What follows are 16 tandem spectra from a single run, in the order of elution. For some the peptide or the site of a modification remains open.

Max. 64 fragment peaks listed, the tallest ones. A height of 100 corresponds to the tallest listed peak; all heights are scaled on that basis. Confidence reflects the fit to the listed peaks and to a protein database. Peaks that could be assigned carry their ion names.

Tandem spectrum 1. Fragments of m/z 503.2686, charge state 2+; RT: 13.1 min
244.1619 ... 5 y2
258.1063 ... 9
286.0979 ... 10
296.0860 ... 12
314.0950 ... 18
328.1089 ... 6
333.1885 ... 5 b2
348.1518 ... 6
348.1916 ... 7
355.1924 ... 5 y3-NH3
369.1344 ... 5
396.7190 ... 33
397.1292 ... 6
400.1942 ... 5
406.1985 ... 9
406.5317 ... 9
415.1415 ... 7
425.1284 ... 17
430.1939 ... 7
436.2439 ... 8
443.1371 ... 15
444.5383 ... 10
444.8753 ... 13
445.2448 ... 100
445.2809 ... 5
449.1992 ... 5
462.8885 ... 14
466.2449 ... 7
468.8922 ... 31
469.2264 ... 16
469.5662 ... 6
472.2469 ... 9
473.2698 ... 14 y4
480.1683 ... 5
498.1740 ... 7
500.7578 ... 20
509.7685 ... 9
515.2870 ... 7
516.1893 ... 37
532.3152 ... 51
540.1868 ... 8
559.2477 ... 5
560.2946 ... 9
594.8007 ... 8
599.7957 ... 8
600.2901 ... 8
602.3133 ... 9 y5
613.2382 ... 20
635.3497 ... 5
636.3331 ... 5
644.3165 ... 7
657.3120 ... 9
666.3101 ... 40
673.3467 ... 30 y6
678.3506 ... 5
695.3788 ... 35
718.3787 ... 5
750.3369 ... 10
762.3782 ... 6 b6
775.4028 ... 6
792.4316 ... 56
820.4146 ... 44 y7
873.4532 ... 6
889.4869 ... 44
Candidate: K(+57.02)FAETQPK (less likely); else (+57.02)-KFAETQPK (less likely)
Precursor neutral mass: 1004.523 Da

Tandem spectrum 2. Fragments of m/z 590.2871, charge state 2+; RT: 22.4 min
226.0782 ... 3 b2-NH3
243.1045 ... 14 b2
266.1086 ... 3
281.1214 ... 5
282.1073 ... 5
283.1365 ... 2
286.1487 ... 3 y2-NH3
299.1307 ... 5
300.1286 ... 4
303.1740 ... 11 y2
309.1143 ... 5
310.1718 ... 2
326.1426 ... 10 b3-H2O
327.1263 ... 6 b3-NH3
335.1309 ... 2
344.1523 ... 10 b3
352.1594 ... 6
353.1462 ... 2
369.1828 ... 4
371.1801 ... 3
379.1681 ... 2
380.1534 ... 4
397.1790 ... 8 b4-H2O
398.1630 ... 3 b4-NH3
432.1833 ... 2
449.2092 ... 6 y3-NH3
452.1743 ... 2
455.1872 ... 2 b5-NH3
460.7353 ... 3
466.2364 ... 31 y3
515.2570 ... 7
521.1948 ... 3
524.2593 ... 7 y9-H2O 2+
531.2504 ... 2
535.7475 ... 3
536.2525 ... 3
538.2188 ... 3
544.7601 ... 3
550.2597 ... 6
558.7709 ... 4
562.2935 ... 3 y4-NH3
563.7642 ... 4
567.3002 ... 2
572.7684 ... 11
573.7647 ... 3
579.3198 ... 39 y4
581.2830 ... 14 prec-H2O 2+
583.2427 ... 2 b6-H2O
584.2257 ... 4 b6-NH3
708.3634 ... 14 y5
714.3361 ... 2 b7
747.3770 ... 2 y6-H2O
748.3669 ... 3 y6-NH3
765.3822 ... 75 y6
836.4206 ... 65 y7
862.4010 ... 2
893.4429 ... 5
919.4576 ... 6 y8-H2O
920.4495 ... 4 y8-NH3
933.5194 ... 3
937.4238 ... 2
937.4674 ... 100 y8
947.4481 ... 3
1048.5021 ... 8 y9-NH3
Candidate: (+57.02)-GQTAGELYQR (about even)
Precursor neutral mass: 1178.560 Da

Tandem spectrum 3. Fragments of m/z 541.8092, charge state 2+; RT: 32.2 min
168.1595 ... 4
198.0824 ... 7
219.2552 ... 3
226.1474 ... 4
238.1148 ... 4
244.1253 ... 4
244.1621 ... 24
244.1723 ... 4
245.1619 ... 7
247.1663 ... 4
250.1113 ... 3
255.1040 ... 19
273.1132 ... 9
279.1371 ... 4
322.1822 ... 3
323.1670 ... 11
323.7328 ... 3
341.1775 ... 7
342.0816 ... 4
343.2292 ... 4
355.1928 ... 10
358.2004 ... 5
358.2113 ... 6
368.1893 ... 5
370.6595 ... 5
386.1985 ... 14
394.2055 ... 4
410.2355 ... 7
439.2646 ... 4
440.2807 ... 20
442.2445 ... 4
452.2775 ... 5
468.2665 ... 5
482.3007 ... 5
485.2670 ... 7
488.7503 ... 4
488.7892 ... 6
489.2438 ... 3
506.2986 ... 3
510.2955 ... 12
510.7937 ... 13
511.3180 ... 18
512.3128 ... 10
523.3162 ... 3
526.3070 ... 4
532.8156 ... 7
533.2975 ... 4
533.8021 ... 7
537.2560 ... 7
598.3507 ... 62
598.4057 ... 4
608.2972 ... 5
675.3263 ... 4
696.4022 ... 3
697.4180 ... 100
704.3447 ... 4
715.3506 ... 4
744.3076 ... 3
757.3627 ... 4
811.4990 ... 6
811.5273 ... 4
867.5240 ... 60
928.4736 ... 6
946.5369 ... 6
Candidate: no peptide assigned
Precursor neutral mass: 1081.604 Da

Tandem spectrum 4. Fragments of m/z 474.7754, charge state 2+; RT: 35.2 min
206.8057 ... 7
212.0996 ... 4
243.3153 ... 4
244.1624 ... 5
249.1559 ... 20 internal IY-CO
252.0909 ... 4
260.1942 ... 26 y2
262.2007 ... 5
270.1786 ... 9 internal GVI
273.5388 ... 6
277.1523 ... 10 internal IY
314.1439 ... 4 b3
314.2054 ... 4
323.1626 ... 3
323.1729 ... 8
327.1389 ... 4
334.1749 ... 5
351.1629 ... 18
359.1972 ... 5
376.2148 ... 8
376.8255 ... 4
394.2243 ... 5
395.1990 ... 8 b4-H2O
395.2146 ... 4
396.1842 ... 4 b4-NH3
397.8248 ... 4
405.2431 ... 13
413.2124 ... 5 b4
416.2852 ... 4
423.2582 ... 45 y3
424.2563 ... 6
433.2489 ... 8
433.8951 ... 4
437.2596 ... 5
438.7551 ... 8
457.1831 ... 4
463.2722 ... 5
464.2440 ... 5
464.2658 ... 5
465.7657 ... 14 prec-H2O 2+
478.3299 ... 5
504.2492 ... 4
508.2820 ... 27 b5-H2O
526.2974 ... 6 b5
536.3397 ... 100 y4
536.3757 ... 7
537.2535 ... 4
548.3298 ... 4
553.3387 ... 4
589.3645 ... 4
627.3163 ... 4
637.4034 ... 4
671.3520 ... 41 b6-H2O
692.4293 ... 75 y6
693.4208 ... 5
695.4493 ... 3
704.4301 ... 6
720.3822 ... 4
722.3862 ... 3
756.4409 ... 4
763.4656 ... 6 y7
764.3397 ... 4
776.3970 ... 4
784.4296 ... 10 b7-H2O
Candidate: (+57.02)-QAGVIYLK (highly likely)
Intensity explained: 62% | Bond coverage: 6 of 7 | Taxon: Homo sapiens | Precursor neutral mass: 947.536 Da

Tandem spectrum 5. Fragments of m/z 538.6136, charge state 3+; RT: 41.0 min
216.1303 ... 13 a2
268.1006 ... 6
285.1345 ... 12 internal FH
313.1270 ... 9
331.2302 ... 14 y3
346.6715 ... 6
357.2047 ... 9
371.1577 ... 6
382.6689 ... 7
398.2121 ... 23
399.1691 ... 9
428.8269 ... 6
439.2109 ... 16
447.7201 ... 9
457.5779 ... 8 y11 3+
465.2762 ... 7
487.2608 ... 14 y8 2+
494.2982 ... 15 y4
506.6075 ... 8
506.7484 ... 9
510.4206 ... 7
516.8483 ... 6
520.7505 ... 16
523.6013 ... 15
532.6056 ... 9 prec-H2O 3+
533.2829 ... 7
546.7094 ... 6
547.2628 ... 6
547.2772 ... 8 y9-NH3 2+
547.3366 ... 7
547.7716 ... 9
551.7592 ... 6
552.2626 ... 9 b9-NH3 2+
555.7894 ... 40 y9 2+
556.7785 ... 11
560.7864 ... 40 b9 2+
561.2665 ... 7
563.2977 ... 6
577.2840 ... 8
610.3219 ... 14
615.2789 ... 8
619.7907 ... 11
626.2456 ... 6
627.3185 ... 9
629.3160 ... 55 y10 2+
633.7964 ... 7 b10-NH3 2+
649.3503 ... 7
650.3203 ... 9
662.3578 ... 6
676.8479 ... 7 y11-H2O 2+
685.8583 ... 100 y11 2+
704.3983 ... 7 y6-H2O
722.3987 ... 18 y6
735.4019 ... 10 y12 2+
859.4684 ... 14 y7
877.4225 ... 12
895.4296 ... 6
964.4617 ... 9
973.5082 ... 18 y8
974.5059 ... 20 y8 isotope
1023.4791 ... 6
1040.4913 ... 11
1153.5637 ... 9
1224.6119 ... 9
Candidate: (+57.02)-SVIFHNHLDYLAK (more likely than not)
Precursor neutral mass: 1612.819 Da

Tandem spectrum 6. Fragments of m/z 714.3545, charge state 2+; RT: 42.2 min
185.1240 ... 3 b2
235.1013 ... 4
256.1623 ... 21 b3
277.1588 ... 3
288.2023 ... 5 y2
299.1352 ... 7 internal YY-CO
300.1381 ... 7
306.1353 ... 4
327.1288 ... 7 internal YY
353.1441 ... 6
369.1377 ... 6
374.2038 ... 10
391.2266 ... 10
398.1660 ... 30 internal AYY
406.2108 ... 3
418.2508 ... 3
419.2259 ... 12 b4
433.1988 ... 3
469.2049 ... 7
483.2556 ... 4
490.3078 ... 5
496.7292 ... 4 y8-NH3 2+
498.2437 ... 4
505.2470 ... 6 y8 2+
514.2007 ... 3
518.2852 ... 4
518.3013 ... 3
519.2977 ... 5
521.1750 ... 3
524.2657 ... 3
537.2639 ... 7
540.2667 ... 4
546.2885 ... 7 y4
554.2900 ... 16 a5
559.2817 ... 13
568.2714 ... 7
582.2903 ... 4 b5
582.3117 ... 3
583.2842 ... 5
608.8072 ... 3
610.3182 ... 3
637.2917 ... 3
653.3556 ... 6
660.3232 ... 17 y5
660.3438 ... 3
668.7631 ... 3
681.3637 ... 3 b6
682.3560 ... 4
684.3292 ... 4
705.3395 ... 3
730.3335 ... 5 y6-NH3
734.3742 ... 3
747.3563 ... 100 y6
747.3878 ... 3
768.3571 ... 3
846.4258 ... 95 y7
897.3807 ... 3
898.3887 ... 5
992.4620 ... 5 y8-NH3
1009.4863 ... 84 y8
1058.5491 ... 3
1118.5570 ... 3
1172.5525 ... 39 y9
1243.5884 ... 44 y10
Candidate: AIAYYVSNEELR (almost certain)
Intensity explained: 73% | Bond coverage: 8 of 11 | Taxon: Homo sapiens | Precursor neutral mass: 1426.694 Da

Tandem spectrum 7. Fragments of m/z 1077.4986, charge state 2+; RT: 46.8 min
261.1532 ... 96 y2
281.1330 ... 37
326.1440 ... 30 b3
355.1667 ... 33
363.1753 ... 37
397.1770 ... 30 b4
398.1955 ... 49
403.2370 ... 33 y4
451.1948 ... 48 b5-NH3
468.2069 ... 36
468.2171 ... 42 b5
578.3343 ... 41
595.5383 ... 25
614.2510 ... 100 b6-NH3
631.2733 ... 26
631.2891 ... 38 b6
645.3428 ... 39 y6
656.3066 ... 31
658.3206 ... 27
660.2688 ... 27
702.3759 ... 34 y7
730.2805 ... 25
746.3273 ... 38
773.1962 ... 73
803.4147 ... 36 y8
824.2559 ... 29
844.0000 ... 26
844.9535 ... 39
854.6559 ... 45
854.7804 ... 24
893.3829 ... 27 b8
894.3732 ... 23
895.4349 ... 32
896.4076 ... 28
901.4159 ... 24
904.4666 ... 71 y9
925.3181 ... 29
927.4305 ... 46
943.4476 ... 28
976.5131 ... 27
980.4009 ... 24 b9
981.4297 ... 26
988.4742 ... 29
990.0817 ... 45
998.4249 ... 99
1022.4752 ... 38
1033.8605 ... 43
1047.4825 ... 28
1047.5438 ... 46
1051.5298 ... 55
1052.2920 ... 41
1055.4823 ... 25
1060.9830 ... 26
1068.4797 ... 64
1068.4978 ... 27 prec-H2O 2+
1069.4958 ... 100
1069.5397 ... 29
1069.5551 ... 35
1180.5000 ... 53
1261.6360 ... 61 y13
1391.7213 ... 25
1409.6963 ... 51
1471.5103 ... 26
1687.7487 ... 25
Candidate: (+57.02)-GPNAAYDFSQAATTGELAANK (more likely than not)
Precursor neutral mass: 2152.983 Da

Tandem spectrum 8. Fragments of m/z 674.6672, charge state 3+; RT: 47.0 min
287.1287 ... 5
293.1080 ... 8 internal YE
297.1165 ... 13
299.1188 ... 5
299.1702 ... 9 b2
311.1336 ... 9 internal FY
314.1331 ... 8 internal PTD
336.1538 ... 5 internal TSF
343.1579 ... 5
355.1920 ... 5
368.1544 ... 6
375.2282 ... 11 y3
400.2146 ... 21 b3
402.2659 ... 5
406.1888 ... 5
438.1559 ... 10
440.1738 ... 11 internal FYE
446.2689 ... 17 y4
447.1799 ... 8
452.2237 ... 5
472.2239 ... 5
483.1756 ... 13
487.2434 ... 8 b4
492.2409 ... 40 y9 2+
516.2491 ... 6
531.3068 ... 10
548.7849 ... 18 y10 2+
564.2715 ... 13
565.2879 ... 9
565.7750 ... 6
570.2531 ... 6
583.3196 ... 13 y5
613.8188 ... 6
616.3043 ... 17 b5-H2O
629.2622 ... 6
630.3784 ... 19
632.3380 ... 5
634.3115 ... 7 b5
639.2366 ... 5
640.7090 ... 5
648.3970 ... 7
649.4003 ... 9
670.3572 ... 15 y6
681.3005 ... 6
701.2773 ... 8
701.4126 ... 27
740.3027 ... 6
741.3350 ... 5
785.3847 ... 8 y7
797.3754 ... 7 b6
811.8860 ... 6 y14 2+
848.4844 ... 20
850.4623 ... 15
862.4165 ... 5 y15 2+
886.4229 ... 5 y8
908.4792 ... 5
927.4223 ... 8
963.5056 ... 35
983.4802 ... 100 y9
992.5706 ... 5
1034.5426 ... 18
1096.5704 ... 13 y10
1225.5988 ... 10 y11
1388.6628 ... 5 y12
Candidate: (+57.02)-IQTSFYELPTDSHASLR (more likely than not)
Precursor neutral mass: 2020.980 Da

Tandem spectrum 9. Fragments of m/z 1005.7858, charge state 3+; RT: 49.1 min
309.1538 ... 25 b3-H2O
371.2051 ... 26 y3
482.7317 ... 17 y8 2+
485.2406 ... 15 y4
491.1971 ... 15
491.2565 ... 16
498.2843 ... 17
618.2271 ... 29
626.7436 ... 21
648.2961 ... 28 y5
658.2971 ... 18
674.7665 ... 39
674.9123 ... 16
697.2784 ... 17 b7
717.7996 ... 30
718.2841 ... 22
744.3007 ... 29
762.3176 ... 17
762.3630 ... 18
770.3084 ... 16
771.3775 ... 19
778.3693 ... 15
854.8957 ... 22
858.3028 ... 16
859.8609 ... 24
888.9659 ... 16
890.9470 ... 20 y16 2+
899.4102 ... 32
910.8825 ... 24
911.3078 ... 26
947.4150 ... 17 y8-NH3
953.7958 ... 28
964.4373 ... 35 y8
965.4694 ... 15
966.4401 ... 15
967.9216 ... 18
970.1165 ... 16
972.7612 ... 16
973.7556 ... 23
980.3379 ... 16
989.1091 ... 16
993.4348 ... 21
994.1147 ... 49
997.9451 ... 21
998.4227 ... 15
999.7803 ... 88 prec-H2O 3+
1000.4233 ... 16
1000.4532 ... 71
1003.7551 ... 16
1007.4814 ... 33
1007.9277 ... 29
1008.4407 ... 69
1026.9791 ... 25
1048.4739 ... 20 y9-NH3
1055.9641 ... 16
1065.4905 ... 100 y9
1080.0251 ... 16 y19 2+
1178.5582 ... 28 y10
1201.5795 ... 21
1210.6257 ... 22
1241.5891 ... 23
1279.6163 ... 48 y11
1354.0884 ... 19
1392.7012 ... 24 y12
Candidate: TPQN(-17.03)SADC(+57.02)TYNLSSTLTLTSTQYNSHK (less likely)
Precursor neutral mass: 3014.336 Da

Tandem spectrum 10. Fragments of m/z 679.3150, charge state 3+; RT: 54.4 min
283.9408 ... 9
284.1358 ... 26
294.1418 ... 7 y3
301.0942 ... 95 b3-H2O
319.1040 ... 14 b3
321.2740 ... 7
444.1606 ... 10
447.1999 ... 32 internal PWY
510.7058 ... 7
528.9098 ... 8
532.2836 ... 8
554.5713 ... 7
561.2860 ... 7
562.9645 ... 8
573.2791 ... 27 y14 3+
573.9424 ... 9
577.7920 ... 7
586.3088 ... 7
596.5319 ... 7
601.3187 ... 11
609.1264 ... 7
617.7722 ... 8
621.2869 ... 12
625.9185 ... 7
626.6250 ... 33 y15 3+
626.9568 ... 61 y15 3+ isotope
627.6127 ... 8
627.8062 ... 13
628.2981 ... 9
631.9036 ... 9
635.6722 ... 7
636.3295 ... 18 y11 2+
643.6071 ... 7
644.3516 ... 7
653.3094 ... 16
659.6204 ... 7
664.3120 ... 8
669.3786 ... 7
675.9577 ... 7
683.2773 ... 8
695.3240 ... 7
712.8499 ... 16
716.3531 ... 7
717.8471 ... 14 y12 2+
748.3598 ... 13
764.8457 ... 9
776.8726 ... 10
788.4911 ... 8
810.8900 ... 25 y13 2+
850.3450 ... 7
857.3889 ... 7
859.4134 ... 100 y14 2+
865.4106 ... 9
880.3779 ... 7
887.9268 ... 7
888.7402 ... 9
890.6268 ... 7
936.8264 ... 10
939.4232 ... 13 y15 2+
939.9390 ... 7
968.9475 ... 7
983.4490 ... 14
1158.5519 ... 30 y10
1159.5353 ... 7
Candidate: ASC(+57.02)PWYLPWHHHVAAGF (almost certain)
Intensity explained: 51% | Bond coverage: 7 of 16 | Taxon: Homo sapiens | Precursor neutral mass: 2034.923 Da

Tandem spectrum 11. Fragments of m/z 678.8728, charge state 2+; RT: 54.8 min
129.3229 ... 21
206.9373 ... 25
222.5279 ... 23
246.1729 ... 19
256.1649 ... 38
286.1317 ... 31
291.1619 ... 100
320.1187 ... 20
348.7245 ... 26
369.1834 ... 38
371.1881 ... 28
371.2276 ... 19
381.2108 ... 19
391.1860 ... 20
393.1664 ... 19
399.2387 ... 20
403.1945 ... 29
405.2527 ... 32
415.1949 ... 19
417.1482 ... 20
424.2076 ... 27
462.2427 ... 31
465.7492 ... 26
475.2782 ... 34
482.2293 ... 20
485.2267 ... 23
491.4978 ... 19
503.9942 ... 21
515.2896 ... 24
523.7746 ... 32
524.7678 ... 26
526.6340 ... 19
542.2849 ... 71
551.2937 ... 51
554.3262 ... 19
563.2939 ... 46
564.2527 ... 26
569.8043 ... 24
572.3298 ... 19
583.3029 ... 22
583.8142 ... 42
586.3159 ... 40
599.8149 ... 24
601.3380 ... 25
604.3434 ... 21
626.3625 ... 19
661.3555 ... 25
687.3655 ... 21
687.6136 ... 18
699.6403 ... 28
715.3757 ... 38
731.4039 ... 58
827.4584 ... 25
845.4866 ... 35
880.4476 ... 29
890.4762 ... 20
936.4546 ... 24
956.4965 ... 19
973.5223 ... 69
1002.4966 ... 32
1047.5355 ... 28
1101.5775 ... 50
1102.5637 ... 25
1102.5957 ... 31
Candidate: unassigned
Precursor neutral mass: 1355.731 Da

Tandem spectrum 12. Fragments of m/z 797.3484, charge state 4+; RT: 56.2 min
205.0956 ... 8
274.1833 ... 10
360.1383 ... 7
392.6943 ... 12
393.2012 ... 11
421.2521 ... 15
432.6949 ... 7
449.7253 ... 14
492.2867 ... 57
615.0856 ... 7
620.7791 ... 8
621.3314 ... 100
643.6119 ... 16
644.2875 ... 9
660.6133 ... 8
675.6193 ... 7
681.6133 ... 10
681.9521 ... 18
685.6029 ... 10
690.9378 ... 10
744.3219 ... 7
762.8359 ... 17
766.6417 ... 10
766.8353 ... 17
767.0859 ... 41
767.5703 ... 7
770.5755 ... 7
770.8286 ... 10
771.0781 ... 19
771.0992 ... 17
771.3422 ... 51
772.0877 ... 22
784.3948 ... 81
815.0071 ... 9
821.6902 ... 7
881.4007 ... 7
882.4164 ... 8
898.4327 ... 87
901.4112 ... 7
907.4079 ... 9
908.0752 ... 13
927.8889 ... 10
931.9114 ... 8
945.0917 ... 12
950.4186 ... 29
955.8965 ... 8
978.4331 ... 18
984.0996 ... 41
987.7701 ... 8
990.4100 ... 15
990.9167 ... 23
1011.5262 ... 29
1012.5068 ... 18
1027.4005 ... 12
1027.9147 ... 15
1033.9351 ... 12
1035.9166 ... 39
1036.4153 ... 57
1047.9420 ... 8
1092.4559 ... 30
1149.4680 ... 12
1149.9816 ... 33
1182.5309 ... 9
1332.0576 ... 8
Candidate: no confident match
Precursor neutral mass: 3185.364 Da

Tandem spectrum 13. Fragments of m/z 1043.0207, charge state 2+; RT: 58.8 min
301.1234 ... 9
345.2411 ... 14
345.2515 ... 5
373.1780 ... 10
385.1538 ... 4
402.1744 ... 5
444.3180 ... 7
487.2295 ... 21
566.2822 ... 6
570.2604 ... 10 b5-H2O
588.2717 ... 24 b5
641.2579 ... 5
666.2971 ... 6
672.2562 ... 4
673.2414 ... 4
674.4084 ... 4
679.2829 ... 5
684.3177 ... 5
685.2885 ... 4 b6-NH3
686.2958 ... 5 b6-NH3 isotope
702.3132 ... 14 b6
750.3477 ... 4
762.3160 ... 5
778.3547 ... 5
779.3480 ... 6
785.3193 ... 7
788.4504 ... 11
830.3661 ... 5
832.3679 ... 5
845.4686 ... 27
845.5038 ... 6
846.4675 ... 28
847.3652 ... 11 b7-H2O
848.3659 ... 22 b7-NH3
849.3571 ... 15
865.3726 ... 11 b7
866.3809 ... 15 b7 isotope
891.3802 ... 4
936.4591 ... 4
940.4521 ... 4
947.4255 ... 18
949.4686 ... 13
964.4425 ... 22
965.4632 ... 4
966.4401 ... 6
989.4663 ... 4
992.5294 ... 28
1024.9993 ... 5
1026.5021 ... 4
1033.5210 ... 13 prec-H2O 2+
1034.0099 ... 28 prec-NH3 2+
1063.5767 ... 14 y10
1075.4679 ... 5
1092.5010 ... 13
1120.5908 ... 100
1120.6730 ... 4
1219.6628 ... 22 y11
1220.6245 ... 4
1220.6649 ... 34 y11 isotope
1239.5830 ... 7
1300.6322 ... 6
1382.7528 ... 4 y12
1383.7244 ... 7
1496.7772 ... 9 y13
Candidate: DVMLENYRNLVSLDTSSK at M+1 (less likely)
Precursor neutral mass: 2084.027 Da (M+1 peak)

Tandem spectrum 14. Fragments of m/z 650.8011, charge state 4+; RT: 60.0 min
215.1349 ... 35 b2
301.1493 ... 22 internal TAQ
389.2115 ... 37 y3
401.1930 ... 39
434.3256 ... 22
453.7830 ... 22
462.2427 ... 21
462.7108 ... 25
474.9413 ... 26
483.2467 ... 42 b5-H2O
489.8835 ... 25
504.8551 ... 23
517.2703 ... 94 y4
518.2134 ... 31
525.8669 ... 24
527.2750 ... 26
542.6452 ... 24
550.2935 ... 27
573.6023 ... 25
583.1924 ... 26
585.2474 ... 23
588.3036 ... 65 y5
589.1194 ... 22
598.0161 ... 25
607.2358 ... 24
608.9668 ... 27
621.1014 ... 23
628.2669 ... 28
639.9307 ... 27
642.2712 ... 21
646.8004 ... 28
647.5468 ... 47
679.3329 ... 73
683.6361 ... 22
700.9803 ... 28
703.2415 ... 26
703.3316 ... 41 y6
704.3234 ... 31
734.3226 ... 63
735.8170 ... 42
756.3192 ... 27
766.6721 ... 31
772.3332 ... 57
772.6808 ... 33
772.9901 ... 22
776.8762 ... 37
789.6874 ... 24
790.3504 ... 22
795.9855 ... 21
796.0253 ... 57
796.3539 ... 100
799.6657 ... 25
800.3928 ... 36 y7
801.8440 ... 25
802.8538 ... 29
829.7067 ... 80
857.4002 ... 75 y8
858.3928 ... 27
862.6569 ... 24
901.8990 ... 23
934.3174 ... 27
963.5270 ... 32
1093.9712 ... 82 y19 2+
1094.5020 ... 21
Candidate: ITAQSIEELC(+57.02)AVNLYGPDAQVDR with a calcium ion in place of two protons (+37.947 Da) (unlocalised) (about even)
Precursor neutral mass: 2599.175 Da

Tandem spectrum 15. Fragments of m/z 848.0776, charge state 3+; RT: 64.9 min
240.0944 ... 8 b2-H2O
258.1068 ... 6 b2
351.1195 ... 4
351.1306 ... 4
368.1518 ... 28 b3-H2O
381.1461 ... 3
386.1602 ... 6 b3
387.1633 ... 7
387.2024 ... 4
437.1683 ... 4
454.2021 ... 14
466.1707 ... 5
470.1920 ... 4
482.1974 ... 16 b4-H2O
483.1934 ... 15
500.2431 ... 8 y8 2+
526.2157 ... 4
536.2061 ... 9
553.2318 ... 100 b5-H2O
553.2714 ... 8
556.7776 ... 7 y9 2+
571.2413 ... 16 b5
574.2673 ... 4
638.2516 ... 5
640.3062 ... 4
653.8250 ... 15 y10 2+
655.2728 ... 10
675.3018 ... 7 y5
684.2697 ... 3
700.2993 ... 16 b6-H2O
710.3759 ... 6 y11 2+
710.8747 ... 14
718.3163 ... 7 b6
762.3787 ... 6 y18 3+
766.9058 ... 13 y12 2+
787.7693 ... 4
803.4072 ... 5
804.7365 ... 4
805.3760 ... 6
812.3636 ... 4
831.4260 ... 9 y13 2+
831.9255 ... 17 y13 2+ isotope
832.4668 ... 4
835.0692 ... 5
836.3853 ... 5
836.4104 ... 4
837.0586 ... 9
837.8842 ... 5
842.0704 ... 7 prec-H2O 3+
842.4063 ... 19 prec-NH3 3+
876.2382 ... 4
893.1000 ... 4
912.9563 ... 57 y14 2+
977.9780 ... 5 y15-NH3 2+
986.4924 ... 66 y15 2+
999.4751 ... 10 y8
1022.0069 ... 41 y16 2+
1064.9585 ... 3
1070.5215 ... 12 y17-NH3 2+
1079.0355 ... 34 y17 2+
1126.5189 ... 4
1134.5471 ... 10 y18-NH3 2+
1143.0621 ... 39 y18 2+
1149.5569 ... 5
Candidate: EQQNAFYEILH(+57.02)LPNLNEEQR (highly likely)
Intensity explained: 75% | Bond coverage: 12 of 19 | Taxon: Staphylococcus aureus | Precursor neutral mass: 2541.211 Da

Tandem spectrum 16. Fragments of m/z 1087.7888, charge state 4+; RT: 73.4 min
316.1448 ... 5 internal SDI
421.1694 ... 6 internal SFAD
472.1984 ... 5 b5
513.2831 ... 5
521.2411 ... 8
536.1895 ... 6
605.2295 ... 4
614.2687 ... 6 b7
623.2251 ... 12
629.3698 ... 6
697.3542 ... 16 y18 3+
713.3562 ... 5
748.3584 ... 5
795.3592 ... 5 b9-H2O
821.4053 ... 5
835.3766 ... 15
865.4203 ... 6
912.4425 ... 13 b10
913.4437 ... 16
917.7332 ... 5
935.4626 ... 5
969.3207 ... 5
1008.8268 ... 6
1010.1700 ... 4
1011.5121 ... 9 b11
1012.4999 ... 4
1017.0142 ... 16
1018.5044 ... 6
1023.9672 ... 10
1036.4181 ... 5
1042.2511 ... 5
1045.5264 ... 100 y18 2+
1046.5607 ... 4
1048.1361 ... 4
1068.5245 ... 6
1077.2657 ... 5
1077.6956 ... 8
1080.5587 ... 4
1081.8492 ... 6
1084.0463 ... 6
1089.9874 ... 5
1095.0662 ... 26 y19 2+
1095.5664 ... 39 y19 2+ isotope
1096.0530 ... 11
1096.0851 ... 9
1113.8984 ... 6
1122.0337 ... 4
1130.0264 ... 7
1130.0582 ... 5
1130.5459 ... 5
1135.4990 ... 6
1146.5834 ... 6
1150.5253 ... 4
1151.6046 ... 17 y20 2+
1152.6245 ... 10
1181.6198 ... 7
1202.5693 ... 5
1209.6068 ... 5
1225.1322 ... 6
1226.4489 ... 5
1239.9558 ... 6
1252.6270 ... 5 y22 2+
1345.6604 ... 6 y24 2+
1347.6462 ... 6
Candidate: GSTPEAAAQVVQWVSFADSDIVPPASTWVFPTLGIMH(+57.02)HNK (less likely); else GSTPEAAAQVVQWVSFADSDIVPPASTWVFPTLGIMHH(+57.02)NK (less likely); else GSTPEAAAQVVQWVSFADSDIVPPASTWVFPTLGIM(+57.02)HHNK (less likely)
Precursor neutral mass: 4347.126 Da

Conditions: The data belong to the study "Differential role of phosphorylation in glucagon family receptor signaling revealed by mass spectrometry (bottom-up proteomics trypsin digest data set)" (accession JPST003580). The material is from Homo sapiens. Recorded for this sample: strain: FreeStyle 293-F; material: cells; treatment: vehicle (DMSO); time: 10 min. Digestion: trypsin.